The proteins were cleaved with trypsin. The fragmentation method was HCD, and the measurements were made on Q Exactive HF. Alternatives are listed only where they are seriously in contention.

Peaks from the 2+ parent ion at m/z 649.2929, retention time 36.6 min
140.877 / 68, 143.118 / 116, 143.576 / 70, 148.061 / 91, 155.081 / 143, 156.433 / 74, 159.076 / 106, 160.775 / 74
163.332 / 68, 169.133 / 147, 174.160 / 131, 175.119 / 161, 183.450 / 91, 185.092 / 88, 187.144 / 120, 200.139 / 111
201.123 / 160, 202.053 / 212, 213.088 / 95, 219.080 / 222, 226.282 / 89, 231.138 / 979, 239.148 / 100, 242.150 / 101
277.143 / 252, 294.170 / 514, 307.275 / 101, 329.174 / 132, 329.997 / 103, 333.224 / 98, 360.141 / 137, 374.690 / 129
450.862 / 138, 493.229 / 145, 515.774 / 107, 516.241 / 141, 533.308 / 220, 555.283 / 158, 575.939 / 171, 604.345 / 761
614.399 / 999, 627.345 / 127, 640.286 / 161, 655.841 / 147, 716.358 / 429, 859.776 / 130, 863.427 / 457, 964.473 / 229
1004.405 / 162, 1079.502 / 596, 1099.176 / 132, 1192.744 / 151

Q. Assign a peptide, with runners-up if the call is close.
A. AM[Oxidation]DTFSLRPDE, 0.99

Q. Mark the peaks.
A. 1079.502 y9, 863.427 y7, 716.358 y6, 964.473 y8, 219.080 b2, 640.286 precursor-H2O^2+, 155.081 b2-CH4SO, 516.241 y4, 360.141 y3, 148.061 y1

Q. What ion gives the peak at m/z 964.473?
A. m/z 964.473 corresponds to y8, i.e. the last 8 residues (TFSLRPDE), charge 1+.